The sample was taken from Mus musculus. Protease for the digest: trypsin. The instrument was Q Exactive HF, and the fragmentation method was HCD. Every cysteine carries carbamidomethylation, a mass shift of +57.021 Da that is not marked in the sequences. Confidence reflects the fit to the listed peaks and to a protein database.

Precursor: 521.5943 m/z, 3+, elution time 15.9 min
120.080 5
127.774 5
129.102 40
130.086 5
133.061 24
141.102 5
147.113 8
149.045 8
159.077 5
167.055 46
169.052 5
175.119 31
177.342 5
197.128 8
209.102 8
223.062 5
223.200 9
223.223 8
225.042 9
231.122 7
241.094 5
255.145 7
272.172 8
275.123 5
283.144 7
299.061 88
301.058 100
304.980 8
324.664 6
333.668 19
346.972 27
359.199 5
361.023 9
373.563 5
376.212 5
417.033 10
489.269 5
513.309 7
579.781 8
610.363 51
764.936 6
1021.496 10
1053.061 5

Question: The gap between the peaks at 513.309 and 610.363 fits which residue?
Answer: The spacing comes out at 97.054. That corresponds to proline (P), residue mass 97.053.

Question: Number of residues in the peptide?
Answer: 13 residues in total.

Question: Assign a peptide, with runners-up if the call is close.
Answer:
1. VPAHHNCHPQLPR (0.99)

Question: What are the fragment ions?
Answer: {"y1": 175.119, "b2": 197.128, "y2-NH3": 255.145, "y2": 272.172, "y4": 513.309, "y9^2+": 579.781, "y5": 610.363, "y8": 1021.496}

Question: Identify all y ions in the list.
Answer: y1, y2, y4, y5, y8 and y9.

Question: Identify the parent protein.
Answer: FYVE, RhoGEF and PH domain-containing protein 6 (Fgd6, Q69ZL1), residues 233 to 245.